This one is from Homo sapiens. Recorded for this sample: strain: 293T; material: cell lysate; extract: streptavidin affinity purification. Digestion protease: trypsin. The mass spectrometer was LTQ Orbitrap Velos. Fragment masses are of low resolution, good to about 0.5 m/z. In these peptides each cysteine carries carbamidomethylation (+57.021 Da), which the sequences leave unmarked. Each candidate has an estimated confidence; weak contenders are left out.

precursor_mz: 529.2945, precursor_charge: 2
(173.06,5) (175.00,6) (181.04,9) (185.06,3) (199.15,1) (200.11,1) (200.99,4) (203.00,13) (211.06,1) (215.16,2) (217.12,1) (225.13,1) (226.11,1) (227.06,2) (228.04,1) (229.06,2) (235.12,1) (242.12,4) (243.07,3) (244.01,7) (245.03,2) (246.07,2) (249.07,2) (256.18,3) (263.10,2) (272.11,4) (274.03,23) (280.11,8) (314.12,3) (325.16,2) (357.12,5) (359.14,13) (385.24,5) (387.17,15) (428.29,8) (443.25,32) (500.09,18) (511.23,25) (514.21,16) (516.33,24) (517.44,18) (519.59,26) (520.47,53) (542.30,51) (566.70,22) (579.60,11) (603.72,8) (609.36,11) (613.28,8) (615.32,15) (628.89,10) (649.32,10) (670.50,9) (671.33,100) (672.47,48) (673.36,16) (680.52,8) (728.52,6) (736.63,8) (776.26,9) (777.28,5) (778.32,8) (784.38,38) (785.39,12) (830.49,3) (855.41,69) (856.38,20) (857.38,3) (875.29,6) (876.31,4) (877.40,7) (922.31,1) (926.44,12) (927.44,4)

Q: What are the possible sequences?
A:
1) MAALEVYVR(+6) (99%)

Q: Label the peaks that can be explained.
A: a2+ (175.00) | y1+ (181.04) | b2-H2O+ (185.06) | b2+ (203.00) | b3-H2O+ (256.18) | y2-NH3+ (263.10) | b3+ (274.03) | y2+ (280.11) | a4+ (359.14) | b4+ (387.17) | y7++ (428.29) | y3+ (443.25) | b5+ (516.33) | precursor-H2O++ (520.47) | y4+ (542.30) | b6+ (615.32) | y5+ (671.33) | y5+ 13C (672.47) | b7+ (778.32) | y6+ (784.38) | y6+ 13C (785.39) | y7+ (855.41) | y7+ 13C (856.38) | b8+ (877.40) | y8+ (926.44) | y8+ 13C (927.44)

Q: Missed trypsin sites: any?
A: Missed sites: 0.